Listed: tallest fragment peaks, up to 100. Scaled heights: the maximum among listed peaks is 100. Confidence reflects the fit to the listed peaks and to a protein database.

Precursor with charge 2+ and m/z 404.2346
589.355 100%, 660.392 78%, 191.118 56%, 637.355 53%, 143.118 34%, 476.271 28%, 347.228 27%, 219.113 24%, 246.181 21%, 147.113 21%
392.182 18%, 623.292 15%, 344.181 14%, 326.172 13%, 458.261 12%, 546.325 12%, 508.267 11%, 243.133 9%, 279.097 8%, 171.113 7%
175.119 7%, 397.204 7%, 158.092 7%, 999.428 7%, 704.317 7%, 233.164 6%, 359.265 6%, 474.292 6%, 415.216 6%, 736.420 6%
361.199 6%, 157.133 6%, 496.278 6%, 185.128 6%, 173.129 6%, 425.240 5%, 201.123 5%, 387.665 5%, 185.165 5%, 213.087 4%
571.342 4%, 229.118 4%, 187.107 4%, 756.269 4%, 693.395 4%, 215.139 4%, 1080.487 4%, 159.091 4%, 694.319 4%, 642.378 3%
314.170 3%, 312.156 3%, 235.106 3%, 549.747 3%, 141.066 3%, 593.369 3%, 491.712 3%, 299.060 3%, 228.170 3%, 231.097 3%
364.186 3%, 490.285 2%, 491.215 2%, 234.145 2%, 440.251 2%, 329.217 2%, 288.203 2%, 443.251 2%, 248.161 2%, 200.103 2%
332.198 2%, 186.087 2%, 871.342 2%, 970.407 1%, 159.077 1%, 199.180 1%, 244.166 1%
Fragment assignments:
y1 147.113
internal-AI-CO 157.133
internal-TV-CO 173.129
internal-AI 185.128
a2 191.118
internal-TV 201.123
internal-ET-H2O 213.087
internal-IE-CO 215.139
b2 219.113
y2-H2O 228.170
internal-ET 231.097
internal-IE 243.133
y2 246.181
internal-AIE 314.170
internal-IET-H2O 326.172
y3-H2O 329.217
b3 332.198
internal-IET 344.181
y3 347.228
internal-AIET 415.216
internal-IETV 443.251
y4-H2O 458.261
y4 476.271
y5-H2O 571.342
y5 589.355
y6-H2O 642.378
y6 660.392
Likeliest peptide: FAIETVK
Conf.: 0.99
Alternative assignments: none
Mods: none | Elemental formula: C38H62N8O11 | Calculated monoisotopic mass: 806.4538 Da | Precursor mass error: +1.0 ppm | Share of listed intensity explained: 59% | Protein's organism: Homo sapiens | Order not shown by the fragments: none

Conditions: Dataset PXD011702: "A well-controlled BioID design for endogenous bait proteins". Organism(s): Homo sapiens. The sample: strain: HCT116; material: cells; treatment: doxorubicin and biotin; dose: doxorubicin 1 µM; biotin 50 µM; time: 24 h; medium: McCoy's 5A with dialyzed FBS; extract: streptavidin enrichment of biotinylated proteins. Proteins were proteolysed with trypsin. Which instrument? Q Exactive. Fragment peaks have been charge-reduced to 1+ wherever their charge could be determined.